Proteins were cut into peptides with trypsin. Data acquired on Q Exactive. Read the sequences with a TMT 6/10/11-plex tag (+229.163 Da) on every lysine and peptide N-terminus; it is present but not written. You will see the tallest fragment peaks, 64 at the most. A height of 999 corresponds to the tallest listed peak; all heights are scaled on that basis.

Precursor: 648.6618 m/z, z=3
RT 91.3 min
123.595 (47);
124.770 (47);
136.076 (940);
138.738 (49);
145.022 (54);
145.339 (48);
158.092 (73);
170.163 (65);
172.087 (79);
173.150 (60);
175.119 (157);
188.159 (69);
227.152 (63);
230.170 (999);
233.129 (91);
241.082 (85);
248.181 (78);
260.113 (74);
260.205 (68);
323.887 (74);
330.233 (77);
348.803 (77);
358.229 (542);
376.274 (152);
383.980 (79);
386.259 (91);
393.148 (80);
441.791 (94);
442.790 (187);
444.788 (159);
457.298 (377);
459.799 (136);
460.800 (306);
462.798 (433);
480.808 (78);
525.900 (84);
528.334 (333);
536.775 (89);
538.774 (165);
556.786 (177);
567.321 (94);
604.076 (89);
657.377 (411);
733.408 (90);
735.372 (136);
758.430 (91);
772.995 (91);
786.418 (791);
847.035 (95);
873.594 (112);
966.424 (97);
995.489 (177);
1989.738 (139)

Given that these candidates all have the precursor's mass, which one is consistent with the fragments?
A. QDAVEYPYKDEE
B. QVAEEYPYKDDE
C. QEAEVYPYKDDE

Pick B, QVAEEYPYKDDE. b and y ions matched: 1 for A, 7 for B and 4 for C.

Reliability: secure
Interpreted peaks:
m/z 230.170: cleaved tag
m/z 136.076: Imm-Y
m/z 786.418: b5
m/z 358.229: b1
m/z 657.377: b4
m/z 457.298: b2
m/z 528.334: b3
m/z 995.489: y6
m/z 735.372: y4
m/z 758.430: a5
m/z 733.408: internal PYKD
m/z 330.233: a1